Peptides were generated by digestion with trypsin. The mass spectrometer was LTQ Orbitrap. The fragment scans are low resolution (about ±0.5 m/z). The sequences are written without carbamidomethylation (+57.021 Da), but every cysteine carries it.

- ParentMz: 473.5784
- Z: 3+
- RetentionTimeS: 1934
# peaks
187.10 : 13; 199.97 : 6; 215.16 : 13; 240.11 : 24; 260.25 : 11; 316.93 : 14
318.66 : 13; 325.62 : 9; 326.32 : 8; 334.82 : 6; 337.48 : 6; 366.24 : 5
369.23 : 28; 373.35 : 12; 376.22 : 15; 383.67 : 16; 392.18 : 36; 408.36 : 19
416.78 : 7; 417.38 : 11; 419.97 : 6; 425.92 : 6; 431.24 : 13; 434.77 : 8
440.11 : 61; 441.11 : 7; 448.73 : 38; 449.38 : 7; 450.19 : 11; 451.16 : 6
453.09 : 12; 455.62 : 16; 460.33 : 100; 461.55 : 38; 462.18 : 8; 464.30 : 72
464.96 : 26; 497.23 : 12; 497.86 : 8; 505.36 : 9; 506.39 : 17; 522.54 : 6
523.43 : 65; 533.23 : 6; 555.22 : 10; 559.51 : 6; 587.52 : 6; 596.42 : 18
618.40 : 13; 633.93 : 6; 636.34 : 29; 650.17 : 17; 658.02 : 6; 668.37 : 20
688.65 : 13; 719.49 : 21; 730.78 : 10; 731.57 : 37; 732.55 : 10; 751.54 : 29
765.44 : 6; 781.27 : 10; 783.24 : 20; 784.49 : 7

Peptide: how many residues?
Number of residues: 13.

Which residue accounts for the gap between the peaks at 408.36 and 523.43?
Gap: 115.07 | Match: aspartate (D) | Residue mass: 115.03

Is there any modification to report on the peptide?
Yes, specifically a heavy SILAC label on K13.

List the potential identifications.
NIHDTSDLDAIAK(+6) (confident)

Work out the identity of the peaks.
y4	408.36
y5	523.43
y7	751.54
y7++	376.22
y8++	419.97
y11++	596.42
b6	668.37
b6++	334.82
b7++	392.18
b8++	448.73
b12++	633.93
y5-H2O	505.36
b7-H2O	765.44
b9-H2O++	497.23
b9++ or y5-NH3	506.39

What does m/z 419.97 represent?
m/z 419.97 corresponds to y8++, i.e. the last 8 residues (SDLDAIAK), charge 2+.

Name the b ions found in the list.
b6, b7, b8 and b12.